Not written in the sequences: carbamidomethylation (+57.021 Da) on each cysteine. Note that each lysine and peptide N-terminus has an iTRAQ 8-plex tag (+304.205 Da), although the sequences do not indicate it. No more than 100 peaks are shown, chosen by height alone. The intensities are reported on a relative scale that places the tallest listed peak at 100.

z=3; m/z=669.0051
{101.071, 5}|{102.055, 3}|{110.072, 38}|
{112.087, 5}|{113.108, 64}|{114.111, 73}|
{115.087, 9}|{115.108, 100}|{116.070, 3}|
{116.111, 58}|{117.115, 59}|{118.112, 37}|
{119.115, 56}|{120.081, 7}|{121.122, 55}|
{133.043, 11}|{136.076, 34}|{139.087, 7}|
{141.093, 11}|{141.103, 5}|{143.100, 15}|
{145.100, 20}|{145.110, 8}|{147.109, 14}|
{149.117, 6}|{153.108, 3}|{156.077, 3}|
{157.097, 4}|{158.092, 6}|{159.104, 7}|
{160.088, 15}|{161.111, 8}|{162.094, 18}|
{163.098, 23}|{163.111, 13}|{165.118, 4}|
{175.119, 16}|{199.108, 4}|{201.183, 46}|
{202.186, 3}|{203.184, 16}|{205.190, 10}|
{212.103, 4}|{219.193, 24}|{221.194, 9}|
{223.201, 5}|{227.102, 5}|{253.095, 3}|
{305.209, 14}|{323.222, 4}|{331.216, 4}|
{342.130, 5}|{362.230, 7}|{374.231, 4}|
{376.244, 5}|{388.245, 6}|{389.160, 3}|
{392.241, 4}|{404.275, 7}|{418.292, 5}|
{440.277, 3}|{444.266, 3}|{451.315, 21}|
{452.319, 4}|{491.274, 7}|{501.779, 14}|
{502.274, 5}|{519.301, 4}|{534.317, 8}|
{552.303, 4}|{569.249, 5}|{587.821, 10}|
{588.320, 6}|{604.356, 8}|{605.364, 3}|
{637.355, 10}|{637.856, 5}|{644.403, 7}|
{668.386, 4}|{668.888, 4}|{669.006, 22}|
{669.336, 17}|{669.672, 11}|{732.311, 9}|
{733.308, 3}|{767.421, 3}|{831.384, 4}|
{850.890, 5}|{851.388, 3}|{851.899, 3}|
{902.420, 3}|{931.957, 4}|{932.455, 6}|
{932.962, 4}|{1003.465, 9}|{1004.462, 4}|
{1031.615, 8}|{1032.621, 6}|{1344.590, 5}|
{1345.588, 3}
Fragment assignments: [(175.12, "y1 +R"), (569.25, "y4 +YCA"), (732.31, "y5 +Y"), (831.38, "y6 +V"), (902.42, "y7 +A"), (1003.47, "y8 +T"), (1344.59, "y11 +PED"), (392.24, "b1 +S"), (331.22, "b3++ +LR"), (444.27, "b5++ +PE"), (501.78, "b6++ +D"), (552.30, "b7++ +T"), (587.82, "b8++ +A"), (637.36, "b9++ +V"), (158.09, "y1-NH3"), (389.16, "y3-NH3"), (644.40, "b3-NH3"), (669.01, "precursor+++"), (342.13, "int PED"), (102.06, "imm. E"), (112.09, "imm. R-NH3"), (133.04, "imm. C(cam)"), (136.08, "imm. Y"), (113.11, "tag reporter"), (114.11, "tag reporter"), (115.11, "tag reporter"), (116.11, "tag reporter"), (117.12, "tag reporter"), (118.11, "tag reporter"), (119.12, "tag reporter"), (121.12, "tag reporter"), (588.32, "b8++ M+1"), (637.86, "b9++ M+1"), (669.34, "precursor+++ M+1"), (669.67, "precursor+++ M+2"), (733.31, "y5 M+1"), (1004.46, "y8 M+1"), (1345.59, "y11 M+1")]
Likeliest peptide: SLRPEDTAVYYCAR
Certainty: 99%
Mods: only the fixed ones | Formula: C80[13C]7H137N24[15N]O27S | Precursor error: -5.3 ppm | Share of listed intensity explained: 58% | Bonds covered: 9 of 13 | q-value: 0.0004 | Protein: Immunoglobulin gamma-1 heavy chain (P0DOX5) | Observed mass: 2003.993 Da

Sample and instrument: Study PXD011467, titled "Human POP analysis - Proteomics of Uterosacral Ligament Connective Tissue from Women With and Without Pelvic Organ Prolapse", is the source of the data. Species: Homo sapiens. Conditions of this sample: material: uterosacral ligament connective tissue. The proteins had been digested by trypsin. Instrument: Q Exactive.